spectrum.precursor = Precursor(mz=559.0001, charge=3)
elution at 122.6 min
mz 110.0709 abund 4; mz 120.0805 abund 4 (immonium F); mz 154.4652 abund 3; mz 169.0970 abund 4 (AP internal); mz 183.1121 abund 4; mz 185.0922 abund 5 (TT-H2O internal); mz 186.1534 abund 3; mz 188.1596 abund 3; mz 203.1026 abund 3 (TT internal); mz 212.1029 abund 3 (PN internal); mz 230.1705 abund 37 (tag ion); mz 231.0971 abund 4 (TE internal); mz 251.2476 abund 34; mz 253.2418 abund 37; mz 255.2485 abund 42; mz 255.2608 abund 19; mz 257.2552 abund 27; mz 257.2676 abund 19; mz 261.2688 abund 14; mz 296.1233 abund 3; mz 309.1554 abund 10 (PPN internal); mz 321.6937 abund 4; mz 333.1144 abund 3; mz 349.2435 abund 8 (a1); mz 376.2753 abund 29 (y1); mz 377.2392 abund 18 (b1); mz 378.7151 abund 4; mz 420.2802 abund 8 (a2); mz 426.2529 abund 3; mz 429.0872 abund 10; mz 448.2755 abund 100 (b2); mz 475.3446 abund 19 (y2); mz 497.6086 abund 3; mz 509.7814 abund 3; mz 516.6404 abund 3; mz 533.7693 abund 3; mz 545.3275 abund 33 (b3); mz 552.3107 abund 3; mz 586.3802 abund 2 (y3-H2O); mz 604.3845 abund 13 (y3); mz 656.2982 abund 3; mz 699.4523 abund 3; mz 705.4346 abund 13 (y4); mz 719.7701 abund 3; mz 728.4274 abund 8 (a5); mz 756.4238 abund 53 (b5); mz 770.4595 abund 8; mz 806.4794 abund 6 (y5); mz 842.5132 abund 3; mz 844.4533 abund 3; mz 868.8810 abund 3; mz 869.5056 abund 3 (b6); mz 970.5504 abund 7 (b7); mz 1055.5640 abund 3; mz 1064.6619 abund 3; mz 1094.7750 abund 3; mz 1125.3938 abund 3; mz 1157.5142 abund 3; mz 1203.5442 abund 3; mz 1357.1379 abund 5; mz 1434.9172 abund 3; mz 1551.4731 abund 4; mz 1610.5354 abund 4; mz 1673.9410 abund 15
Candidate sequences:
1) [+229.1629]-FAPPNLTTEVK[+229.1629] 99%
Theoretical neutral mass: 1673.9758 Da
Bond coverage: 9 of 10
Termini: one end was not made by the enzyme

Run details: In terms of species, the sample is from Cyprinodon variegatus. Sample details: run type: fraction series; material: liver; sex: male; TMT mix: 5 ethinyl estradiol 100 ng/L pools and 5 solvent control (DMSO) pools; time: 7 days exposure. Peptides were generated by digestion with trypsin. These spectra were measured on LTQ Orbitrap Elite.